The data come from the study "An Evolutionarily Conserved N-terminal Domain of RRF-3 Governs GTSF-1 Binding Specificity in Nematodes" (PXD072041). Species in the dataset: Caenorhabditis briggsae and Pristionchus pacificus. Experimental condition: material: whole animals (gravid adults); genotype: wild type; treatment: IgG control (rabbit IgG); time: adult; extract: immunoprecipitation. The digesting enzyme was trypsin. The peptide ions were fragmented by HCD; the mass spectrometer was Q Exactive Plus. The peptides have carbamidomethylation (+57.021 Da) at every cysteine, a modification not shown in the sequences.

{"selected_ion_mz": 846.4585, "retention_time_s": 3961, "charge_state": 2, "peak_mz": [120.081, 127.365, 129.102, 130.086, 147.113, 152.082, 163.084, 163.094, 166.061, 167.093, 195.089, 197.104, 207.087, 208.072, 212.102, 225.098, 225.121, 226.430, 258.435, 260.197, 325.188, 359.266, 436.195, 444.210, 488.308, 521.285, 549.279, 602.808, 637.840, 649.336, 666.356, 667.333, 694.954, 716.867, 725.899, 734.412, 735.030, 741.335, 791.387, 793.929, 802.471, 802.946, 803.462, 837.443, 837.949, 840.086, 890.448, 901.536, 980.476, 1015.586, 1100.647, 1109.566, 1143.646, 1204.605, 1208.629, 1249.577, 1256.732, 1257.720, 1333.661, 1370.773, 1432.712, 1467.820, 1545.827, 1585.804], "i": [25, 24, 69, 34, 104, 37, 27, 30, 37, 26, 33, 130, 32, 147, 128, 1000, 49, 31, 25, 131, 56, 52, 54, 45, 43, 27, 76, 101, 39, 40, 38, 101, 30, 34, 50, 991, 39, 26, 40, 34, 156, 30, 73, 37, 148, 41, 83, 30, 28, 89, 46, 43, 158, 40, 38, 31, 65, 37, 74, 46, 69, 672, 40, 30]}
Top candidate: SHPNIQNVSNLEVIK
Estimated confidence: 99%
Molecular formula: C73H122N22O24; Calculated mass: 1690.9002 Da; Mass error: +1.3 ppm; Share of listed intensity explained: 83%; Backbone bonds with an ion: 12 of 14; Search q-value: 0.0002; Protein match: Plectin/eS10 N-terminal domain-containing protein (WBGene00304689, A0A8R1V2J4); Protein positions: 39-53; Species: Pristionchus pacificus; Neutral mass: 1690.902 Da; Residues whose order the peaks leave open: S9-L11
Peak identities: {"129.102": "y_1-18", "130.086": "y_1-17", "147.113": "y_1", "197.104": "a_2", "207.087": "b_2-18", "212.102": "internal PN", "225.098": "b_2", "260.197": "y_2", "325.188": "internal PNI", "359.266": "y_3", "436.195": "b_4", "444.210": "internal SNLE", "488.308": "y_4", "521.285": "a_5", "549.279": "b_5", "602.808": "b_11^2", "666.356": "internal PNIQNV", "667.333": "b_12^2", "716.867": "b_13^2", "725.899": "y_13-17^2", "734.412": "y_13^2", "791.387": "b_7", "793.929": "y_14-18^2", "802.471": "y_7", "802.946": "y_14^2", "837.443": "p-18^2", "837.949": "p-17^2", "890.448": "b_8", "901.536": "y_8", "1015.586": "y_9", "1143.646": "y_10", "1204.605": "b_11", "1256.732": "y_11", "1333.661": "b_12", "1370.773": "y_12", "1432.712": "b_13", "1467.820": "y_13", "1545.827": "b_14"}